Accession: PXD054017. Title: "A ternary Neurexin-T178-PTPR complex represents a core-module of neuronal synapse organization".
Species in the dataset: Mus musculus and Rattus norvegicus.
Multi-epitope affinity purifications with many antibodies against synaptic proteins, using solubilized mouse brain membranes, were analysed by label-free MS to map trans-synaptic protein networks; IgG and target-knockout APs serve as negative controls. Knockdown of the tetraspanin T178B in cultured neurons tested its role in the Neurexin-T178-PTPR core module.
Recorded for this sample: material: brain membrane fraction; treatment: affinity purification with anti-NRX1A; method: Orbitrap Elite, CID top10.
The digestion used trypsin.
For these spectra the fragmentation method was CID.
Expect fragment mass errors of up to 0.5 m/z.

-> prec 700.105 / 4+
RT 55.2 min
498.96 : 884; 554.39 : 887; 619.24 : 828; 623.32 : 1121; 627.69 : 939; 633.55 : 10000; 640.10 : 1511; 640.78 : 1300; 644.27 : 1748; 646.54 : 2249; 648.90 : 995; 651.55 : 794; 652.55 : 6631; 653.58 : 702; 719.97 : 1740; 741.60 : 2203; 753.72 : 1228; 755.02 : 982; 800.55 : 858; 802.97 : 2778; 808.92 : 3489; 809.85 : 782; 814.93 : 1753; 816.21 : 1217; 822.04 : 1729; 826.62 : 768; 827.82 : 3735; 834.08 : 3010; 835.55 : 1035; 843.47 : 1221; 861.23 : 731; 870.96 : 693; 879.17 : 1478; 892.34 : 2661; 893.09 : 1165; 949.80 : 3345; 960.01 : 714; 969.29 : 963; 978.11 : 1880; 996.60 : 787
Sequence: GLQGPGLGYPTSSTEDLQPGHSSASLIK
Match probability: 90%
Alternative assignments: none found
Modifications: none; Matched intensity: 34%
Ions assigned:
- 498.96: y10(2+)
- 623.32: b7
- 652.55: y19(3+)
- 741.60: y14(2+)
- 814.93: y24(3+)
- 834.08: y25(3+)
- 835.55: y16(2+)
- 843.47: b9
- 879.17: y17(2+)
- 949.80: b19(2+)
- 978.11: y19(2+)
- 996.60: y10